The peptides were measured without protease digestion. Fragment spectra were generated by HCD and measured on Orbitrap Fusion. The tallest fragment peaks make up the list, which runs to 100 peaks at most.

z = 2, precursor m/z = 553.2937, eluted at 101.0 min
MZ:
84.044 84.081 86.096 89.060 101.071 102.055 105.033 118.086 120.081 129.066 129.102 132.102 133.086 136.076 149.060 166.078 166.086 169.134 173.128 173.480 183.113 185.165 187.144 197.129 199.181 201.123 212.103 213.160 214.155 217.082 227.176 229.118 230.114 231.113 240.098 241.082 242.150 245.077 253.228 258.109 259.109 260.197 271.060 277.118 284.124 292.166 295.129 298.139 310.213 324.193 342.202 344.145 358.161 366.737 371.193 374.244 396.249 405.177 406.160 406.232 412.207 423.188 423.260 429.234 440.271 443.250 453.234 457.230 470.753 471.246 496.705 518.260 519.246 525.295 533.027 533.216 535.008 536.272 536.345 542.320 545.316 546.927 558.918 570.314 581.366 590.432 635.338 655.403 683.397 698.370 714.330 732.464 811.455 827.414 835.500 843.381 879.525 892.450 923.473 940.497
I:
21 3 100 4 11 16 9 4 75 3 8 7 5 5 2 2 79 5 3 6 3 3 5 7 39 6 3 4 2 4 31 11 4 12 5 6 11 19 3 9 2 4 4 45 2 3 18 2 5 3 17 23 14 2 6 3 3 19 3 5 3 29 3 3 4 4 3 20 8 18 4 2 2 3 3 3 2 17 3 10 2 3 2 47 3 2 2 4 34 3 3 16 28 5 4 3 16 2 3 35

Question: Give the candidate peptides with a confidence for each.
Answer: LLDEVIQEF
Confidence in the match: 0.99

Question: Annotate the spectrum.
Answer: 84.044 imm E-H2O, 86.096 imm L/I, 101.071 imm Q, 102.055 imm E, 120.081 imm F, 166.086 y1, 185.165 int. VI-CO, 199.181 a2, 201.123 int. LD-CO, 213.160 int. VI, 214.155 int. IQ-CO, 217.082 int. DE-CO, 227.176 b2, 229.118 int. LD, 230.114 int. QE-CO, 240.098 int. QE-H2O, 242.150 int. IQ, 245.077 int. DE, 258.109 int. QE, 277.118 y2-H2O, 295.129 y2, 324.193 b3-H2O, 342.202 b3, 344.145 int. DEV, 358.161 int. LDE, 371.193 int. IQE, 405.177 y3-H2O, 406.160 y3-NH3, 423.188 y3, 443.250 a4, 453.234 b4-H2O, 457.230 int. LDEV, 471.246 b4, 518.260 y4-H2O, 519.246 y4-NH3, 536.272 y4, 542.320 a5, 570.314 b5, 635.338 y5, 655.403 a6, 683.397 b6, 811.455 b7, 923.473 b8-NH3, 940.497 b8

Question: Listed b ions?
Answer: b2, b3, b4, b5, b6, b7 and b8.